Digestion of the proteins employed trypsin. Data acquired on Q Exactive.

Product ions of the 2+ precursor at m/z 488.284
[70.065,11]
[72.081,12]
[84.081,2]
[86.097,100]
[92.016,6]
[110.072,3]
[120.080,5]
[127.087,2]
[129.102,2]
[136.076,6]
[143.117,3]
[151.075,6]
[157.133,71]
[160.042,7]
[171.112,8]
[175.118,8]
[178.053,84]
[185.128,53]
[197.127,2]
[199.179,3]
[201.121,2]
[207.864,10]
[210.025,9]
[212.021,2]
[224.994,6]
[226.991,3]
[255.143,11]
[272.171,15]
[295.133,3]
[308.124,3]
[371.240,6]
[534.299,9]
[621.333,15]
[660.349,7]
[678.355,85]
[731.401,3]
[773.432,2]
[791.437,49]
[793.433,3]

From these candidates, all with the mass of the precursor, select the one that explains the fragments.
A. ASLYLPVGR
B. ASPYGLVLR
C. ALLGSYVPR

The answer is C.

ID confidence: high
Fragment annotation:
175.118	y1
272.171	y2
371.240	y3
534.299	y4
621.333	y5
678.355	y6
791.437	y7
185.128	b2
255.143	y2-NH3
660.349	y6-H2O
773.432	y7-H2O
157.133	a2
143.117	int(LG-CO)
171.112	int(LG)
197.127	int(VP)
308.124	int(GSY)
70.065	immonium P
72.081	immonium V
86.097	immonium L/I
136.076	immonium Y